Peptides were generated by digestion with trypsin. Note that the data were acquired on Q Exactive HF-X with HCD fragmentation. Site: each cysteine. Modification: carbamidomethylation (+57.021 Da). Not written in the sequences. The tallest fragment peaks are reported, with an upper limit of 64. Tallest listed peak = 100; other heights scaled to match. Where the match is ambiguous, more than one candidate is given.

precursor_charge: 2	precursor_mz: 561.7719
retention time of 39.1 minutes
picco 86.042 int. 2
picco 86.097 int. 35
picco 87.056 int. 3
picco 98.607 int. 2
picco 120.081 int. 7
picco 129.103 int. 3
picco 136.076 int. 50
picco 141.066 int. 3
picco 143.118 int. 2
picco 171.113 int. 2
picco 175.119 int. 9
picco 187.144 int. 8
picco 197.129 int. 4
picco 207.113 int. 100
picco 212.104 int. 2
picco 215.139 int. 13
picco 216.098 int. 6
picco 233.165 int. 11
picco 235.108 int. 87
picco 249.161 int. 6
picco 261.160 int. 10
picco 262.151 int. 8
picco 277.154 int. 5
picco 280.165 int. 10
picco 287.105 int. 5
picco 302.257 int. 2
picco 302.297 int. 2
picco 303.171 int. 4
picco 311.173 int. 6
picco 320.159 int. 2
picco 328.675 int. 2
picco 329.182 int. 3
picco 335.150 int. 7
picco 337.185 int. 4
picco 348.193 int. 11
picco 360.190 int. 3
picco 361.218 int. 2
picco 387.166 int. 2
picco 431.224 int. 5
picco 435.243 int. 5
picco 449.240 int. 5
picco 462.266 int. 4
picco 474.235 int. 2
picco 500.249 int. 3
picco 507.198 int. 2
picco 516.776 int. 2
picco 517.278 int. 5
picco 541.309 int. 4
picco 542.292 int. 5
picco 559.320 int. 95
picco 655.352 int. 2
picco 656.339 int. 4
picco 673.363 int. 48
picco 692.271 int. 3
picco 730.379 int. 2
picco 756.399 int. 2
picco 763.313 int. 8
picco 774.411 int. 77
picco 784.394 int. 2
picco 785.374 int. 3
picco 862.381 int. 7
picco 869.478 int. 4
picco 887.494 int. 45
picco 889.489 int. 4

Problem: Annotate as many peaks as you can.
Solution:
| m/z | ion |
|---|---|
| 86.097 | immonium L/I |
| 87.056 | immonium N |
| 120.081 | immonium F |
| 175.119 | y1 |
| 233.165 | a2 |
| 261.160 | b2 |
| 335.150 | y2 |
| 507.198 | y4 |
| 655.352 | b7-H2O |
| 656.339 | b7-NH3 |
| 673.363 | b7 |
| 692.271 | y6 |
| 763.313 | y7 |
| 862.381 | y8 |

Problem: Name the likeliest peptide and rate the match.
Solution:
- LFVANAGDCR [0.99]
Probably co-isolated: AYLTNPTVSR [z=2] - b2 235.108, y2 262.151, b3 348.193, y3 361.218, b4 449.240, y4 462.266, y5 559.320, y7 774.411, y8 887.494